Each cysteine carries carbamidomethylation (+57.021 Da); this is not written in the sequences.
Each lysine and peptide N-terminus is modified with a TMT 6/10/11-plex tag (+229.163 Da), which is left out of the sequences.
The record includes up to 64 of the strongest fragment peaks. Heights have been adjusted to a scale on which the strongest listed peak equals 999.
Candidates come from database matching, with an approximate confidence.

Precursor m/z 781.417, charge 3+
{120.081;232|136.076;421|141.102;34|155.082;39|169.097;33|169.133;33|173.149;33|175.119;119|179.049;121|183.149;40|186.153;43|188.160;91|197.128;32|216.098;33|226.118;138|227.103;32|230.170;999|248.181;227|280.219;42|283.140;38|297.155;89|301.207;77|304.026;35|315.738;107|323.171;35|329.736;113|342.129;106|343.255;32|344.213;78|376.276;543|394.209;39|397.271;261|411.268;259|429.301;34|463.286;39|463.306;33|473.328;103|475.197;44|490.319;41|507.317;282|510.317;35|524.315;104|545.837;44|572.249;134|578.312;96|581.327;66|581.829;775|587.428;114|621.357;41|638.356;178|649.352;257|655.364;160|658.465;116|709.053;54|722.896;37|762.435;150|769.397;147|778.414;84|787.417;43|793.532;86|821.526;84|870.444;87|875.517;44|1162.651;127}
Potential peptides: {"KAYPEDFYTMMMK": "90%"}
Mods: only the fixed ones | Formula: C99[13C]12H171N18[15N]3O27S3 | Theoretical neutral mass: 2341.2129 Da | Taxon: Mus musculus | Observed mass: 2341.229 Da | Residues whose order the peaks leave open: P4-E5
Peak identities: 120.081 = imm. F; 136.076 = imm. Y; 227.103 = internal PE; 230.170 = intact tag; 329.736 = b2^2+; 342.129 = internal PED; 376.276 = y1; 411.268 = b3^2+; 507.317 = y2; 524.315 = b5^2+; 581.829 = b6^2+; 587.428 = b1; 638.356 = y3; 655.364 = b7^2+; 658.465 = b2; 769.397 = y4; 778.414 = b9-18^2+; 787.417 = b9^2+; 793.532 = a3; 821.526 = b3; 870.444 = y5; 1162.651 = b6

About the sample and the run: The origin of the sample is Mus musculus. Sample details: material: liver. Proteolysis was carried out with trypsin. The instrument was Q Exactive HF.